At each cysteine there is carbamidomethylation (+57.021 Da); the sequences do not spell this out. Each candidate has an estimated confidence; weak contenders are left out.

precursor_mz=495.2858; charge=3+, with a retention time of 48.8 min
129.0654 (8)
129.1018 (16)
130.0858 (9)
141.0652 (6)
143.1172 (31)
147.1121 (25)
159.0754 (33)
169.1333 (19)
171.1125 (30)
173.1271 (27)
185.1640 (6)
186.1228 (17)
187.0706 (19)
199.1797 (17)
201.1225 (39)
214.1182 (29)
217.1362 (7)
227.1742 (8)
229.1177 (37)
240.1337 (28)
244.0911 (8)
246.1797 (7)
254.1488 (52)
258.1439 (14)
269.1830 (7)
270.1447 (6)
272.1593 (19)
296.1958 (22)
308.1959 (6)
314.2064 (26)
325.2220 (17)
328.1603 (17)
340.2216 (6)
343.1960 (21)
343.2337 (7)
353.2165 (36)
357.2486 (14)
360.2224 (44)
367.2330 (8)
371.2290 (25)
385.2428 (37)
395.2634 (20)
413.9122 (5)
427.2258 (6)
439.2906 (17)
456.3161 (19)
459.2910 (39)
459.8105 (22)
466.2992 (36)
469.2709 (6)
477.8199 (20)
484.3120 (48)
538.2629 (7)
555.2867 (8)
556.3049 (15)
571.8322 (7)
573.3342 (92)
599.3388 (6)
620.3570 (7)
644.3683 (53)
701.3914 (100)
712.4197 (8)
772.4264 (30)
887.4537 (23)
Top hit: VASLLIDAGANVNVK
Conf.: 99%
Not ruled out: -
Mods: none; Formula: C65H114N18O21; Calculated mass: 1482.8406 Da; Share of listed intensity explained: 84%; Bond coverage: 13 of 14; Neutral mass: 1482.836 Da; Order not fixed by the main ion series: V1-A2
Annotation:
m/z 129.0654: internal AG
m/z 129.1018: y1-H2O
m/z 130.0858: y1-NH3
m/z 141.0652: internal AS-H2O
m/z 143.1172: a2
m/z 147.1121: y1
m/z 159.0754: internal AS
m/z 171.1125: b2
m/z 173.1271: internal SL-CO
m/z 186.1228: internal NV-CO
m/z 187.0706: internal DA
m/z 199.1797: internal LL-CO
m/z 201.1225: internal SL
m/z 214.1182: internal NV
m/z 227.1742: internal LL
m/z 229.1177: internal ID
m/z 240.1337: b3-H2O
m/z 244.0911: internal DAG
m/z 246.1797: y2
m/z 254.1488: internal ASL-H2O
m/z 258.1439: b3
m/z 272.1593: internal ASL
m/z 296.1958: internal SLL-H2O
m/z 314.2064: internal SLL
m/z 328.1603: internal NVN
m/z 343.1960: y3-NH3
m/z 343.2337: a4
m/z 353.2165: b4-H2O
m/z 360.2224: y3
m/z 371.2290: b4
m/z 385.2428: internal ASLL
m/z 427.2258: internal NVNV
m/z 456.3161: a5
m/z 459.2910: y4
m/z 466.2992: b5-H2O
m/z 484.3120: b5
m/z 556.3049: y5-NH3
m/z 573.3342: y5
m/z 644.3683: y6
m/z 701.3914: y7
m/z 712.4197: b7
m/z 772.4264: y8
m/z 887.4537: y9

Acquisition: The analysed material came from Homo sapiens. The enzyme used for digestion was trypsin. Fragmented by HCD.